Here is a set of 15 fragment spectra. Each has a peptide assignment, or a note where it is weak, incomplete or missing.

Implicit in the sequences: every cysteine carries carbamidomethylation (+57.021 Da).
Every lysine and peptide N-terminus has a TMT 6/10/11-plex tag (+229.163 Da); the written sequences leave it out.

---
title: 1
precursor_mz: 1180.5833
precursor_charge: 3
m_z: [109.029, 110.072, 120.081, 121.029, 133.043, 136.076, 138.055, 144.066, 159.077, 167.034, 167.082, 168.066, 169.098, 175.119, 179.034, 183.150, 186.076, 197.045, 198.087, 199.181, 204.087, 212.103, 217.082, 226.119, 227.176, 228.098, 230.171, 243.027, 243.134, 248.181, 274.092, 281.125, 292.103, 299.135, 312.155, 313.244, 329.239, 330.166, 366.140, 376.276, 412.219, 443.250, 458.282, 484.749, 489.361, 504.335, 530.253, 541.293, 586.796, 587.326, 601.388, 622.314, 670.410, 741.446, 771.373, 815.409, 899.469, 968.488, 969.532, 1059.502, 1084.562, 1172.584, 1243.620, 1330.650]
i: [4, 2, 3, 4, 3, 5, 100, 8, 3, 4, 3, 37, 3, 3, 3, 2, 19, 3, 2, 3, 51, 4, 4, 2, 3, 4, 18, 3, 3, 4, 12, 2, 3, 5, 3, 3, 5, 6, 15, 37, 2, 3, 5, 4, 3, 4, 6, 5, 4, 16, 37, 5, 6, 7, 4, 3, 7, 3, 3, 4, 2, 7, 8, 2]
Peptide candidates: not identified

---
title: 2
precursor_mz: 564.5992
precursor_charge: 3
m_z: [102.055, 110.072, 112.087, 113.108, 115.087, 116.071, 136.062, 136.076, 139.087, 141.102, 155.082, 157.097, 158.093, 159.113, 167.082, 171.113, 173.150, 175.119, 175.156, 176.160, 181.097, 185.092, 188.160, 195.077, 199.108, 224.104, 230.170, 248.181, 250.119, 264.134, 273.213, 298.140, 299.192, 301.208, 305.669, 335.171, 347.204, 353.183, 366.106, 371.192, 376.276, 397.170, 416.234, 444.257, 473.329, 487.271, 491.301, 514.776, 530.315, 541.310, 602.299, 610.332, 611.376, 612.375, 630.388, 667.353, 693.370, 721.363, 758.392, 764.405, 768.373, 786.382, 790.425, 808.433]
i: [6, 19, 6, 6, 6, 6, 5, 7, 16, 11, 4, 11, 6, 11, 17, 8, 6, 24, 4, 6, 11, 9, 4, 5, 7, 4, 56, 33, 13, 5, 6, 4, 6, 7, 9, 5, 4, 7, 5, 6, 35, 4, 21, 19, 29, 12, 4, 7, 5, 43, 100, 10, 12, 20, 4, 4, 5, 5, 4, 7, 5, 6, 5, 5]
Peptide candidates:
1. ADADPSPTS[Phospho]PPTAR: highly likely
Mass error: -0.5 ppm
From protein: Uridine-cytidine kinase-like 1 (UCKL1, Q9NWZ5)
Position in protein: 8-21
Residues whose order the peaks leave open: P5-S6, P7-S9, T12-A13
Marked peaks: 175.119 -> y1, 347.204 -> y3, 444.257 -> y4, 541.310 -> y5, 301.208 -> b1, 416.234 -> b2, 487.271 -> b3, 602.299 -> b4, 786.382 -> b6, 158.093 -> y1-NH3, 610.332 -> y6-H3PO4, 305.669 -> y6-H3PO4++, 808.433 -> y8-H3PO4, 768.373 -> b6-H2O, 273.213 -> a1, 758.392 -> a6, 366.106 -> internal PTS[Phospho], 397.170 -> internal DPSP, 112.087 -> immonium R-NH3, 230.170 -> cleaved tag

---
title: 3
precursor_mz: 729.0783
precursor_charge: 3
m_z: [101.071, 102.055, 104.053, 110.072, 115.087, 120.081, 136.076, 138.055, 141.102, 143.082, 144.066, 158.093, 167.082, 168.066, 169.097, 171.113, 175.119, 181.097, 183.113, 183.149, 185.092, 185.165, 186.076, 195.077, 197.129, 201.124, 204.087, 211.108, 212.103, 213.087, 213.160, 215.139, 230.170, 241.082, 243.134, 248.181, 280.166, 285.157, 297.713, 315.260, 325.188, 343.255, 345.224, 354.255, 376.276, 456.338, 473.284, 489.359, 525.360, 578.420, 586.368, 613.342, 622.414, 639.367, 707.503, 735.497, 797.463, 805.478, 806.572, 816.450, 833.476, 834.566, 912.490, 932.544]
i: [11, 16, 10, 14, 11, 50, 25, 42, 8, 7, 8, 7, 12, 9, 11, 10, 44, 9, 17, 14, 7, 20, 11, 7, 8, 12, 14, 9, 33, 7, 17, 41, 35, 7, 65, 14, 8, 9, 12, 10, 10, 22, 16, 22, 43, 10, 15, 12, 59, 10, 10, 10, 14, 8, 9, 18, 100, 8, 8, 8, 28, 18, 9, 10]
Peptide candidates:
1. LLS[Phospho]PLVLEVDPNIQAVR: almost certain
Mass error: +0.4 ppm
From protein: Keratin, type II cytoskeletal 8 (KRT8, P05787)
Position in protein: 72-88
Residues whose order the peaks leave open: S3-L5, L7-V9, P11-N12, A15-V16
Marked peaks: 175.119 -> y1, 345.224 -> y3, 473.284 -> y4, 586.368 -> y5, 797.463 -> y7, 912.490 -> y8, 343.255 -> b1, 456.338 -> b2, 833.476 -> b5, 932.544 -> b6, 158.093 -> y1-NH3, 525.360 -> b3-H3PO4, 622.414 -> b4-H3PO4, 735.497 -> b5-H3PO4, 834.566 -> b6-H3PO4, 315.260 -> a1, 805.478 -> a5, 325.188 -> internal PNI, 101.071 -> immonium Q, 102.055 -> immonium E, 230.170 -> cleaved tag

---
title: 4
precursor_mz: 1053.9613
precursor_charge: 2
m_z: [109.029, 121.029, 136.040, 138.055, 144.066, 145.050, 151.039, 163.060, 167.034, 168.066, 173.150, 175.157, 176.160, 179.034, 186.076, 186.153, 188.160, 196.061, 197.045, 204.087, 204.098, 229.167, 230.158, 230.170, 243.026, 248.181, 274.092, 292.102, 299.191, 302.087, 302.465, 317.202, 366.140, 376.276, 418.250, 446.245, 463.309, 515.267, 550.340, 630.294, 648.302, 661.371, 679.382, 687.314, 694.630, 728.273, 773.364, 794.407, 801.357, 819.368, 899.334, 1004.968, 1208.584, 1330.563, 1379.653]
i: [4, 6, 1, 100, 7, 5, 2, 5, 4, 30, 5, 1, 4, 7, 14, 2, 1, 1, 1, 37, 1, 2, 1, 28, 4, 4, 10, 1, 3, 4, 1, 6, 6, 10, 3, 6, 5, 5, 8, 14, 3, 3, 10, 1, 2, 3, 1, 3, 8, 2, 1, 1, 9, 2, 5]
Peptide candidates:
1. SES[Phospho]DGNPSTEDESSK: almost certain
Mass error: +1.7 ppm
From protein: Homeobox protein SIX4 (SIX4, Q9UIU6)
Position in protein: 288-302
Residues whose order the peaks leave open: S3-D4, G5-N6, P7-E10
Marked peaks: 376.276 -> y1, 463.309 -> y2, 550.340 -> y3, 679.382 -> y4, 794.407 -> y5, 1208.584 -> y9, 1379.653 -> y11, 317.202 -> b1, 446.245 -> b2, 728.273 -> b4, 899.334 -> b6, 661.371 -> y4-H2O, 515.267 -> b3-H3PO4, 630.294 -> b4-H3PO4, 687.314 -> b5-H3PO4, 801.357 -> b6-H3PO4, 1330.563 -> b11-H3PO4, 418.250 -> a2, 1004.968 -> p-H3PO4++, 230.170 -> cleaved tag

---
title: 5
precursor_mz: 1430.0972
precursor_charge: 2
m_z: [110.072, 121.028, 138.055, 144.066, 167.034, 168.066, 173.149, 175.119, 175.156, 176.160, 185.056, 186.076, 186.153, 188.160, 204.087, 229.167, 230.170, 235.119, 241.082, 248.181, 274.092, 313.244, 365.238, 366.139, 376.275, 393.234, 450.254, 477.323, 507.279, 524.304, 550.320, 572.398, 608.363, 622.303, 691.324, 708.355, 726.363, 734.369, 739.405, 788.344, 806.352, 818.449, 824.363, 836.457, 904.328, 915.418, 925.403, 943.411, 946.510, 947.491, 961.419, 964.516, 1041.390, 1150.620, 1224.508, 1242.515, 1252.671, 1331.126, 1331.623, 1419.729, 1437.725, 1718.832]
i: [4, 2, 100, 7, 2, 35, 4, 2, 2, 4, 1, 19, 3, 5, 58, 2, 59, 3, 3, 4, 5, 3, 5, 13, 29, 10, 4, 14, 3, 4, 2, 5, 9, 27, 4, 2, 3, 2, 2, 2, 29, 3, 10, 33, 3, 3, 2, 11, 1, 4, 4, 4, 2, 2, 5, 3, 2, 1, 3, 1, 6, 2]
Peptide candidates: no confident match

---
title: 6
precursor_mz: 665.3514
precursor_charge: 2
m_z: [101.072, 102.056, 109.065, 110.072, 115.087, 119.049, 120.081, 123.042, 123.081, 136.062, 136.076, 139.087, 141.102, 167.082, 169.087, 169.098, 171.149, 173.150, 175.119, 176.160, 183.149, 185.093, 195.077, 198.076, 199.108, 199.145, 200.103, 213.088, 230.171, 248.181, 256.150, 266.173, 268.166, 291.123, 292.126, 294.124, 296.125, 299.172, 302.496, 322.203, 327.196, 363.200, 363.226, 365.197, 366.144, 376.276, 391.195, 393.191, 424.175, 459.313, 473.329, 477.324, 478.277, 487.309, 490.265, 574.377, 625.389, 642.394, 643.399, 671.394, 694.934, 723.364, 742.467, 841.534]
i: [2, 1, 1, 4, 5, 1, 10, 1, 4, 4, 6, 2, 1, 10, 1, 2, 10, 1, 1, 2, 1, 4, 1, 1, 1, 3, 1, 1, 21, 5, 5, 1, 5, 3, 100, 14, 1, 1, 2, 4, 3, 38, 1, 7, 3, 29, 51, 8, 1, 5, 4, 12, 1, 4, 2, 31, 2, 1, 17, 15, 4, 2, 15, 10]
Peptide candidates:
1. EMVS[Phospho]PTK: highly likely
Mass error: +4.9 ppm
Residues whose order the peaks leave open: E1-M2, V3-S4
Marked peaks: 376.276 -> y1, 477.324 -> y2, 574.377 -> y3, 490.265 -> b2, 459.313 -> y2-H2O, 643.399 -> y4-H3PO4, 723.364 -> y4-H2O, 322.203 -> y4-H3PO4++, 742.467 -> y5-H3PO4, 102.056 -> immonium E, 230.171 -> cleaved tag

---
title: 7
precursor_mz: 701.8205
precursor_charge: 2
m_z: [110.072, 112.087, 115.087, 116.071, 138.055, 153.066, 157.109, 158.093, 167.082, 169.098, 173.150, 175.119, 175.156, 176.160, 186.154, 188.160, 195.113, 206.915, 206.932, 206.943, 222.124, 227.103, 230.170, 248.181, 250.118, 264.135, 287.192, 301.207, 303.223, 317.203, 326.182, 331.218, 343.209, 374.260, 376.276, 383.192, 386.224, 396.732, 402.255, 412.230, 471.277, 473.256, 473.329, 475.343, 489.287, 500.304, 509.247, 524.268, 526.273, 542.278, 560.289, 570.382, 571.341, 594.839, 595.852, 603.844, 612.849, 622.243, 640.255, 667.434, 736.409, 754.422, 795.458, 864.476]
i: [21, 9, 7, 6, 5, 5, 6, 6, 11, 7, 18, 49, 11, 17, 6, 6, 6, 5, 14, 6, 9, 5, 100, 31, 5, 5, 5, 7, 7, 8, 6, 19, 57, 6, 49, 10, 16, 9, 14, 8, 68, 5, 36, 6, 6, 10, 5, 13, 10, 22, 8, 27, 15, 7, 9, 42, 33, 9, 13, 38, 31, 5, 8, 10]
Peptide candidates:
1. TAS[Phospho]PINS[Phospho]PAR: almost certain
Mass error: +0.5 ppm
From protein: Fibronectin type III and SPRY domain-containing protein 1 (FSD1, Q9BTV5)
Position in protein: 311-320
Residues whose order the peaks leave open: S3-S7, P8-A9
Marked peaks: 175.119 -> y1, 343.209 -> y3, 331.218 -> b1, 402.255 -> b2, 157.109 -> y1-H2O, 158.093 -> y1-NH3, 326.182 -> y3-NH3, 412.230 -> y4-H3PO4, 526.273 -> y5-H3PO4, 736.409 -> y7-H3PO4, 471.277 -> b3-H3PO4, 795.458 -> b6-H3PO4, 303.223 -> a1, 374.260 -> a2, 112.087 -> immonium R-NH3, 230.170 -> cleaved tag

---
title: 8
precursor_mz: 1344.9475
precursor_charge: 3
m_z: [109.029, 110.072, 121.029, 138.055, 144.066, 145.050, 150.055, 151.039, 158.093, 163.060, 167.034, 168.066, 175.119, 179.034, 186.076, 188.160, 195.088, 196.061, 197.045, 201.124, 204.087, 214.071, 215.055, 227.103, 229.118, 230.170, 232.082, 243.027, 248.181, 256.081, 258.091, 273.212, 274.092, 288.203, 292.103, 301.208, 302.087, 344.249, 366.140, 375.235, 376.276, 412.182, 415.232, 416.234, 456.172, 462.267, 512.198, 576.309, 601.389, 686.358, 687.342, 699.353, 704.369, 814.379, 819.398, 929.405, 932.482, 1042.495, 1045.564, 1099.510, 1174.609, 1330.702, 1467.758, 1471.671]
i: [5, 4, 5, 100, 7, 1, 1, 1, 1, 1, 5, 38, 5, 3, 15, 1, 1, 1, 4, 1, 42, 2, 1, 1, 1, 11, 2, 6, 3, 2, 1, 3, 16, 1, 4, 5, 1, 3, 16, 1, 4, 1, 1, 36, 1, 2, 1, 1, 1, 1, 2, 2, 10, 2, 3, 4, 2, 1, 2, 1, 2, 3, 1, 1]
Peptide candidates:
1. ADPGEDDLGGTVDIVES[Phospho]EPENDHGVELLDQNSSIR selected as M+2: highly likely
2. ADPGEDDLGGT[Phospho]VDIVESEPENDHGVELLDQNSSIR selected as M+2: less likely
The doubt is over which residue is modified.
Residues whose order the peaks leave open: P3-E5, G10-D13, I14-D22, G24-V25
Marked peaks for the leading candidate: 175.119 -> y1, 288.203 -> y2, 375.235 -> y3, 462.267 -> y4, 576.309 -> y5, 704.369 -> y6, 819.398 -> y7, 932.482 -> y8, 1045.564 -> y9, 1174.609 -> y10, 1330.702 -> y12, 1467.758 -> y13, 301.208 -> b1, 416.234 -> b2, 699.353 -> b5, 814.379 -> b6, 929.405 -> b7, 1042.495 -> b8, 1099.510 -> b9, 1471.671 -> b13, 158.093 -> y1-NH3, 686.358 -> y6-H2O, 687.342 -> y6-NH3, 273.212 -> a1, 456.172 -> internal PEND, 110.072 -> immonium H, 230.170 -> cleaved tag

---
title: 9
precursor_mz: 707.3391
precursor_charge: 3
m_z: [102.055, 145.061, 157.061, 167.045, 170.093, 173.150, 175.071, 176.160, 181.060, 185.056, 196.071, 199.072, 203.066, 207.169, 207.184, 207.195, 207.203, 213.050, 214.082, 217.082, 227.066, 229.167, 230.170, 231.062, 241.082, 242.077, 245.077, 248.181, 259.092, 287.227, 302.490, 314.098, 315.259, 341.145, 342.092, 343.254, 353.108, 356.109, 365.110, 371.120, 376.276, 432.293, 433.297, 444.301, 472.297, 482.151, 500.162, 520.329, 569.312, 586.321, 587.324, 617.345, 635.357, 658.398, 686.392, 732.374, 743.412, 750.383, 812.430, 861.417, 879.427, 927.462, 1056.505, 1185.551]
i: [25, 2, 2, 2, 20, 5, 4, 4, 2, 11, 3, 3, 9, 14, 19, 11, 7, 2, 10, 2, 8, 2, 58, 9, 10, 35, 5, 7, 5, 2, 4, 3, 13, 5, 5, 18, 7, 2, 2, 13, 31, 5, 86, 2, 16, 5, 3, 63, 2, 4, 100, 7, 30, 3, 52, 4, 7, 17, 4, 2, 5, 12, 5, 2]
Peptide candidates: no peptide assigned

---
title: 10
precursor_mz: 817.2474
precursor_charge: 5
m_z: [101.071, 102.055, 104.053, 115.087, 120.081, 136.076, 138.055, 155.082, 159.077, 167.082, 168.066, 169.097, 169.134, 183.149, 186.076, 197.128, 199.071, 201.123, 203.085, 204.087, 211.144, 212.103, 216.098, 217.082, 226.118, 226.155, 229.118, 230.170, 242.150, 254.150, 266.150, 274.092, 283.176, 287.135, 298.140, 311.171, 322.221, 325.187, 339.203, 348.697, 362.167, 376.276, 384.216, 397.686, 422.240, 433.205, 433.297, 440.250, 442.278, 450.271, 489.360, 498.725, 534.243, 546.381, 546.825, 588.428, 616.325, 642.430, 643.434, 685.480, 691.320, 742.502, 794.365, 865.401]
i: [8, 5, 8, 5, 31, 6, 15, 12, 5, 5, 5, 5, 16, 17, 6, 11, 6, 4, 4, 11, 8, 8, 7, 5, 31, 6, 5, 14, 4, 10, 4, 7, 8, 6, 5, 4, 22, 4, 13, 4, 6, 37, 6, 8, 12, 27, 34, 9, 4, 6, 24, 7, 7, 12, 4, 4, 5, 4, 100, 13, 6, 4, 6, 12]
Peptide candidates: not identified

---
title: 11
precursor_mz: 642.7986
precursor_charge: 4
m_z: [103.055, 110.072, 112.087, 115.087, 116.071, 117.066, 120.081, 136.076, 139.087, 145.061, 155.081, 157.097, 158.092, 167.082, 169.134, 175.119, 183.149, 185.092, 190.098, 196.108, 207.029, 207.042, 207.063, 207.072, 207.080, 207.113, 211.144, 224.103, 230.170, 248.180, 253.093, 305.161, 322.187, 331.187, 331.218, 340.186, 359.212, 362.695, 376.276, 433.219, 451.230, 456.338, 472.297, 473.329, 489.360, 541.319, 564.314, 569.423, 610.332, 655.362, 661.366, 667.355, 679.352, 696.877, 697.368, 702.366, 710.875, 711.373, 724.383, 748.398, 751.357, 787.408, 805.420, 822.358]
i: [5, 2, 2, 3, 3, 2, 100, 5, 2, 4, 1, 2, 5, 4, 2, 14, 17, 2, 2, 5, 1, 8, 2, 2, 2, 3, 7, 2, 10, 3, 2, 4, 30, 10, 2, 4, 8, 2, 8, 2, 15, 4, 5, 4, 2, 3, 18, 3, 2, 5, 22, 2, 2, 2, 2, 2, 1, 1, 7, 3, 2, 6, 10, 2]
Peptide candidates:
1. ELS[Phospho]NS[Phospho]PLRENSFGSPLEFR: more likely than not
2. ELS[Phospho]NSPLRENS[Phospho]FGSPLEFR: less likely
3. ELSNS[Phospho]PLRENS[Phospho]FGSPLEFR: less likely
The doubt is over which residue is modified.
From protein: Serine/arginine repetitive matrix protein 2 (SRRM2, Q9UQ35)
Position in protein: 1316-1334
Marked peaks for the leading candidate: 175.119 -> y1, 322.187 -> y2, 451.230 -> y3, 564.314 -> y4, 661.366 -> y5, 331.187 -> y5++, 748.398 -> y6, 805.420 -> y7, 359.212 -> b1, 472.297 -> b2, 158.092 -> y1-NH3, 305.161 -> y2-NH3, 433.219 -> y3-H2O, 787.408 -> y7-H2O, 541.319 -> b3-H3PO4, 655.362 -> b4-H3PO4, 822.358 -> b5-H3PO4, 331.218 -> a1, 117.066 -> internal GS-CO, 145.061 -> internal GS, 157.097 -> internal SP-CO, 167.082 -> internal SP-H2O, 183.149 -> internal PL-CO, 185.092 -> internal SP, 211.144 -> internal PL, 340.186 -> internal PLE, 610.332 -> internal PLREN, 697.368 -> internal PLRENS, 112.087 -> immonium R-NH3, 120.081 -> immonium F, 230.170 -> cleaved tag

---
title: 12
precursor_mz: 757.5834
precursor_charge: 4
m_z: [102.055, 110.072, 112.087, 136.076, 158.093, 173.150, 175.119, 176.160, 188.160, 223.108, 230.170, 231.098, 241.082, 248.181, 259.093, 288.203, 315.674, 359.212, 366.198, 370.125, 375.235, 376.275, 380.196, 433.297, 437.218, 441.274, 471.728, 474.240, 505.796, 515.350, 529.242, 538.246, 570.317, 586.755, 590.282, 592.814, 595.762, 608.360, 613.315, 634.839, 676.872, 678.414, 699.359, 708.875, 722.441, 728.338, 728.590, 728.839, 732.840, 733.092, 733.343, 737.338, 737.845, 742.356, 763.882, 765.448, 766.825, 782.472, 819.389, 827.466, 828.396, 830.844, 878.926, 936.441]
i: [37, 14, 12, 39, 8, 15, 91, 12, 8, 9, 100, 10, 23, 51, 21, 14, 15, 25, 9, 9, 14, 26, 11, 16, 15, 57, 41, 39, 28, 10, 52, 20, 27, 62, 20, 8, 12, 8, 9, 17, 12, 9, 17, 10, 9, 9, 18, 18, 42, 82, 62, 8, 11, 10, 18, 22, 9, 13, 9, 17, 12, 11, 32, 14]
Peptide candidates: not identified

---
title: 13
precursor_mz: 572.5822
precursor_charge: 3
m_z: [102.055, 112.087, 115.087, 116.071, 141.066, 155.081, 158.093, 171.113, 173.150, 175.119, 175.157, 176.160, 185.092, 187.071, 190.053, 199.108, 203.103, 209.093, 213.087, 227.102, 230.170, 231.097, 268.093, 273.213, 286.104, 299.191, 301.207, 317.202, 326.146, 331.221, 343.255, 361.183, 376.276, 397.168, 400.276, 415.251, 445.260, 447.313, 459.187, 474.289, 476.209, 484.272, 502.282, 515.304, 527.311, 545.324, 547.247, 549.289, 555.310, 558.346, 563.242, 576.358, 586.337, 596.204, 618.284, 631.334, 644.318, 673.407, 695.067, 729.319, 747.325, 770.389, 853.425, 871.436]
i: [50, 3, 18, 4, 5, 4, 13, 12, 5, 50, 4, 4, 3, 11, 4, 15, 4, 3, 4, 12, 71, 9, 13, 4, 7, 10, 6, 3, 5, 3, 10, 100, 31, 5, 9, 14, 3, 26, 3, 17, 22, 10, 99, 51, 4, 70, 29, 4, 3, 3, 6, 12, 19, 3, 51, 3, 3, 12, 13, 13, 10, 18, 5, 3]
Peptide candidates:
1. LGDAS[Phospho]DTEAADGER: highly likely
2. LGDASDT[Phospho]EAADGER: less likely
The doubt is over which residue is modified.
Mass error: -0.1 ppm
From protein: Centrosomal protein of 170 kDa protein B (CEP170B, Q9Y4F5)
Position in protein: 1131-1144
Residues whose order the peaks leave open: S5-T7, G12-E13
Marked peaks for the leading candidate: 175.119 -> y1, 361.183 -> y3, 476.209 -> y4, 547.247 -> y5, 618.284 -> y6, 747.325 -> y7, 343.255 -> b1, 400.276 -> b2, 515.304 -> b3, 586.337 -> b4, 158.093 -> y1-NH3, 459.187 -> y4-NH3, 729.319 -> y7-H2O, 770.389 -> b6-H3PO4, 871.436 -> b7-H3PO4, 558.346 -> a4, 102.055 -> immonium E, 112.087 -> immonium R-NH3, 230.170 -> cleaved tag

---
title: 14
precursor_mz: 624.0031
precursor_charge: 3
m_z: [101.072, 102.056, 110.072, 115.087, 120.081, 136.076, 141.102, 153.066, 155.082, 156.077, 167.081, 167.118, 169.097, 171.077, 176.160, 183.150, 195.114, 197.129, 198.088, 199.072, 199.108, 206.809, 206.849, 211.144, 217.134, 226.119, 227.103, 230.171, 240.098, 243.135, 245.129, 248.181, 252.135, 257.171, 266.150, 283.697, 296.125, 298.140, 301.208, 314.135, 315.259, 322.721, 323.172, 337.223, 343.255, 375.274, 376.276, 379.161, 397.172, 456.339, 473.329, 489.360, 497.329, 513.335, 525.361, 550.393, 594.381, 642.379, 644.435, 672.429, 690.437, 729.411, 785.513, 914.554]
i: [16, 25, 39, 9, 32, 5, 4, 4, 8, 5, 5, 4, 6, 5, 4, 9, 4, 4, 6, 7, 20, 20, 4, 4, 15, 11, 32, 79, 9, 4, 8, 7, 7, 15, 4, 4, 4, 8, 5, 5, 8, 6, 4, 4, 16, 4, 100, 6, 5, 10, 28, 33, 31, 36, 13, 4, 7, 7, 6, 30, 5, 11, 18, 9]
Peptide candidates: not identified

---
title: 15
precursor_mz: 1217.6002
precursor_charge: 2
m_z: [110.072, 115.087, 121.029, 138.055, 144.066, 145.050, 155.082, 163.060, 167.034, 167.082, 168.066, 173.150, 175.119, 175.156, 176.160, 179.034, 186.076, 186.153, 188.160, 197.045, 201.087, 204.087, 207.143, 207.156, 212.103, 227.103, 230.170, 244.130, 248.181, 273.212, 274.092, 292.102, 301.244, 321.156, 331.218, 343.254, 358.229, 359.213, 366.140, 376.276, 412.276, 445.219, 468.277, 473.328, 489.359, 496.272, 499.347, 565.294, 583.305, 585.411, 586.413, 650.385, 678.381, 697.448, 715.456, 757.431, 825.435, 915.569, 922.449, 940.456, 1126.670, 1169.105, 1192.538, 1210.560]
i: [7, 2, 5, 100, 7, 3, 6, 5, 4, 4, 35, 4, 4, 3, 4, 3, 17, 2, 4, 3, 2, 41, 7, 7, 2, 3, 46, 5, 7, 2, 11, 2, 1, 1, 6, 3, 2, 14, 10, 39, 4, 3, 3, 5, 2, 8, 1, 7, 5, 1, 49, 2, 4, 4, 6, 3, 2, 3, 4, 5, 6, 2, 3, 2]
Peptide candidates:
1. EHSLEDNSS[Phospho]PNSLEPLK: more likely than not
2. EHSLEDNS[Phospho]SPNSLEPLK: less likely
The doubt is over which residue is modified.
From protein: Synaptotagmin-like protein 2 (SYTL2, Q9HCH5)
Position in protein: 314-330
Marked peaks for the leading candidate: 376.276 -> y1, 489.359 -> y2, 586.413 -> y3, 715.456 -> y4, 915.569 -> y6, 1126.670 -> y8, 359.213 -> b1, 496.272 -> b2, 583.305 -> b3, 825.435 -> b5, 940.456 -> b6, 697.448 -> y4-H2O, 565.294 -> b3-H2O, 678.381 -> b4-H2O, 922.449 -> b6-H2O, 1210.560 -> b9-H3PO4, 331.218 -> a1, 468.277 -> a2, 110.072 -> immonium H, 230.170 -> cleaved tag

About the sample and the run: Biological source: Homo sapiens. Instrument of acquisition: Q Exactive.